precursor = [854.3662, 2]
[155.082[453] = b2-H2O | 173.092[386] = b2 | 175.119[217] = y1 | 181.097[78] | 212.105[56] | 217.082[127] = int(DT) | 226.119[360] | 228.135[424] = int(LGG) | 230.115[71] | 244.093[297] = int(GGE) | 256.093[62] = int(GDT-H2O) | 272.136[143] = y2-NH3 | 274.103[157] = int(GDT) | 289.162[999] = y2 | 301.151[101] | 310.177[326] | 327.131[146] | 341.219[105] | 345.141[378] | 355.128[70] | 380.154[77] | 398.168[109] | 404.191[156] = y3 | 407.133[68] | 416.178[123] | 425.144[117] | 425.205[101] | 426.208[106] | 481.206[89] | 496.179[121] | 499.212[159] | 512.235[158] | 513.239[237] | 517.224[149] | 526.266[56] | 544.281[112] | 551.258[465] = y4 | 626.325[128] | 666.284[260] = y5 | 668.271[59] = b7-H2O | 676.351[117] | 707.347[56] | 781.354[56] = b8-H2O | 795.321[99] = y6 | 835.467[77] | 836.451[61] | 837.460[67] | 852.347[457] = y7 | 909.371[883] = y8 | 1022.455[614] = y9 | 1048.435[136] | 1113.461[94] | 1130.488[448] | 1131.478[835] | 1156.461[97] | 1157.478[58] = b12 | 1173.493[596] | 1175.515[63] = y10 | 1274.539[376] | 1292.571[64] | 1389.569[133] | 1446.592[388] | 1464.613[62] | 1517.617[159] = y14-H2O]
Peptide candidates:
  ATSGDTH[+15.9949]LGGEDFDNR [0.90]
Mods: oxidation on H7
Theoretical neutral mass: 1706.7132 Da
Intensity explained: 48%
Bond coverage: 11 of 15
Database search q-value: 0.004
Observed mass: 1706.718 Da

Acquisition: Digest: trypsin. Data were collected on Q Exactive.